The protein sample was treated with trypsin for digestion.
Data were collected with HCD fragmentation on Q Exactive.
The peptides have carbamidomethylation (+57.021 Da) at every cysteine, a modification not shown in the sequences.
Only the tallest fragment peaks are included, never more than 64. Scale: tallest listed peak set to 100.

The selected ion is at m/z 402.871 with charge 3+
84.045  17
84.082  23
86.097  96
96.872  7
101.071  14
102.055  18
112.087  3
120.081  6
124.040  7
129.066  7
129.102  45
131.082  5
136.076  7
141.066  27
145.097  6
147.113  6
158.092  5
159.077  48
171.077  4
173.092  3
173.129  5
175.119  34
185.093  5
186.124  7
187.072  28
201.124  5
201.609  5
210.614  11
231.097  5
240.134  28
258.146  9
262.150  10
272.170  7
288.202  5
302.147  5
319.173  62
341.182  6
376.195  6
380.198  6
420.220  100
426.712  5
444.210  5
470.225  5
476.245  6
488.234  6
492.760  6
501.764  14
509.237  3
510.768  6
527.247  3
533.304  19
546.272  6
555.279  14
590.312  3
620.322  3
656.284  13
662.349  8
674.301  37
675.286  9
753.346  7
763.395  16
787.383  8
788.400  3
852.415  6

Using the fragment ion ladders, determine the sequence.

Converting the precursor at m/z 402.871 (3+) to neutral mass gives 1205.591 Da.

y ions, from the C-terminus, starting at water plus a proton (19.018):
y1 175.119: +156.101 = R
y2 262.150: +87.031 = S
y3 319.173: +57.023 = G
y4 420.220: +101.047 = T
y5 533.304: +113.084 = L/I
y6 662.349: +129.045 = E
y7 763.395: +101.046 = T
Step from the final y ion to the whole peptide (MH+): 443.20 = a stretch that the mass alone does not identify

The b series is read from the N-terminus and starts from a proton (1.007):
b? 187.072: +186.065 = tentatively W, or A + D, or E + G, order unknown
b? 444.210: +257.138 = tentatively E + K, or R + T, order unknown
b? 674.301: +230.091 = tentatively E + T, or M + V, order unknown
b? 787.383: +113.082 = L/I

These singly charged ions give only part of the sequence: <186.065><257.138>TELTGSR. Each L may be isoleucine.

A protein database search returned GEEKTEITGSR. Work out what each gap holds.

Gap 186.065 -> GE (186.064)
Gap 257.138 -> EK (257.138)
Whole peptide: calculated 1205.589 Da, measured 1205.591.

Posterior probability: 0.99
Identified fragments: Imm-E-H2O 84.05, Imm-K-NH3 84.08, Imm-L/I 86.10, Imm-E 102.06, Imm-R-NH3 112.09, y1-NH3 158.09, a2 159.08, y1 175.12, b2 187.07, y4-H2O 2+ 201.61, y4 2+ 210.61, TE internal 231.10, EK-H2O internal 240.13, EK internal 258.15, y2 262.15, y3-NH3 302.15, y3 319.17, y4 420.22, b4 444.21, EEKT internal 488.23, y9-H2O 2+ 501.76, y9 2+ 510.77, b5-H2O 527.25, y5 533.30, b6-H2O 656.28, y6 662.35, b6 674.30, y7 763.40, b7 787.38